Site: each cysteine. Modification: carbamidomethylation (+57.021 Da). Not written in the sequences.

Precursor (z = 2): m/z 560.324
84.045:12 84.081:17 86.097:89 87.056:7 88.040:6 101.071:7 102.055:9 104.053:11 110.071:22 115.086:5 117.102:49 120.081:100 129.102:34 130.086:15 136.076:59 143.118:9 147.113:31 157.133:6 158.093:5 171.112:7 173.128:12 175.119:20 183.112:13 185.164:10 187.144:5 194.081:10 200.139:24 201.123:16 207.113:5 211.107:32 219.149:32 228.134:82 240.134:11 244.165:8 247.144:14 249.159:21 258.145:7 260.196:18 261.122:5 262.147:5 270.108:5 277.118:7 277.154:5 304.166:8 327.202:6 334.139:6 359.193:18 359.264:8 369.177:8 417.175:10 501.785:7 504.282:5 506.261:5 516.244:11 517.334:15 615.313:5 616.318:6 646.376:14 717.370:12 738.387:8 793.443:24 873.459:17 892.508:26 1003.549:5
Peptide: VQVFEGTVLK, almost certain, 99%
PTMs: none
Intensity explained: 63%
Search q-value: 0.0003
Measured neutral mass: 1118.633 Da
Stretches of unproven order: V1-Q2, G6-T7
Peak assignments:
84.045 12 imm(E-H2O)
84.081 17 imm(K-NH3)
86.097 89 imm(L/I)
87.056 7 ?
88.040 6 ?
101.071 7 imm(Q)
102.055 9 imm(E)
104.053 11 ?
110.071 22 ?
115.086 5 ?
117.102 49 ?
120.081 100 imm(F)
129.102 34 y(1)-H2O
130.086 15 y(1)-NH3
136.076 59 ?
143.118 9 ?
147.113 31 y(1)
157.133 6 ?
158.093 5 ?
171.112 7 ?
173.128 12 int TV-CO
175.119 20 ?
183.112 13 int TV-H2O
185.164 10 ?
187.144 5 ?
194.081 10 ?
200.139 24 a(2)
201.123 16 int TV
207.113 5 ?
211.107 32 b(2)-NH3
219.149 32 int VF-CO
228.134 82 b(2)
240.134 11 int GTV-H2O
244.165 8 ?
247.144 14 int VF
249.159 21 ?
258.145 7 int GTV
260.196 18 y(2)
261.122 5 ?
262.147 5 ?
270.108 5 ?
277.118 7 int FE
277.154 5 ?
304.166 8 ?
327.202 6 b(3)
334.139 6 int FEG
359.193 18 ?
359.264 8 y(3)
369.177 8 ?
417.175 10 ?
501.785 7 y(9)-H2O++
504.282 5 ?
506.261 5 ?
516.244 11 ?
517.334 15 y(5)
615.313 5 ?
616.318 6 ?
646.376 14 y(6)
717.370 12 ?
738.387 8 ?
793.443 24 y(7)
873.459 17 ?
892.508 26 y(8)
1003.549 5 y(9)-NH3

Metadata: Sample details: organism: human gut metagenome; material: feces. Peptides were generated by digestion with trypsin. Instrument: Q Exactive HF.